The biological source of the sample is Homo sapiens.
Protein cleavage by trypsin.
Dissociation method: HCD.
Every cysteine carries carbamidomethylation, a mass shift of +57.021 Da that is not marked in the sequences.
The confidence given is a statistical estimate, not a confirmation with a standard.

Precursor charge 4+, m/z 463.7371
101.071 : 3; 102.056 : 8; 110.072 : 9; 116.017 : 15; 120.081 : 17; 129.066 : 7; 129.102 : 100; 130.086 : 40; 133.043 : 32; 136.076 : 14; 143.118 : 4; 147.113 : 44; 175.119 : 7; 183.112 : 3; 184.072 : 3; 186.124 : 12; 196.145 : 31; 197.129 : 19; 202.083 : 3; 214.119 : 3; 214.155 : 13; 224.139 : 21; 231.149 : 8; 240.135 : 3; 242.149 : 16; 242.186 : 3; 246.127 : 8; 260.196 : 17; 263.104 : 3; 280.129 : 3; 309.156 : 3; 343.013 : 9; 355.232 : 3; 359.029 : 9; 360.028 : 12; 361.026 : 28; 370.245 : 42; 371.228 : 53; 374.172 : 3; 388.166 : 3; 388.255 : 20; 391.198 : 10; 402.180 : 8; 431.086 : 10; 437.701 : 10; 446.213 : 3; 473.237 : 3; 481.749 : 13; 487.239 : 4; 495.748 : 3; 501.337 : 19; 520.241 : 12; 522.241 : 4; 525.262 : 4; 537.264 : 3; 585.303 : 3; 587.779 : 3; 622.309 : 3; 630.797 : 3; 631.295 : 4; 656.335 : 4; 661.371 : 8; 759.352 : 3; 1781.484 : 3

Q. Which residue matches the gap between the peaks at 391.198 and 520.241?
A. The difference is 129.043, which corresponds to glutamate (E), residue mass 129.043.

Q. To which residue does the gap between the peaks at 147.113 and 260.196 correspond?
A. Spacing 113.083 -> leucine or isoleucine (L/I), residue mass 113.084.

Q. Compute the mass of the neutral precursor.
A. It is 1850.919 Da, since (m/z − 1.00728) × 4 gives that value.

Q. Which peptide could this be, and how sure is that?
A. KFDEKENVSNCIQLK
Match confidence: 99%
Close rivals: none

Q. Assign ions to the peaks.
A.
147.113 → y1
260.196 → y2
388.255 → y3
501.337 → y4
661.371 → y5
391.198 → b3
520.241 → b4
446.213 → b7++
495.748 → b8++
129.102 → y1-H2O
130.086 → y1-NH3
242.186 → y2-H2O
370.245 → y3-H2O
371.228 → y3-NH3
374.172 → b3-NH3
437.701 → b7-NH3++
487.239 → b8-NH3++
587.779 → b10-NH3++
355.232 → int. IQL
388.166 → int. NCI
402.180 → int. CIQ
101.071 → imm(Q)
102.056 → imm(E)
120.081 → imm(F)
133.043 → imm(C(cam))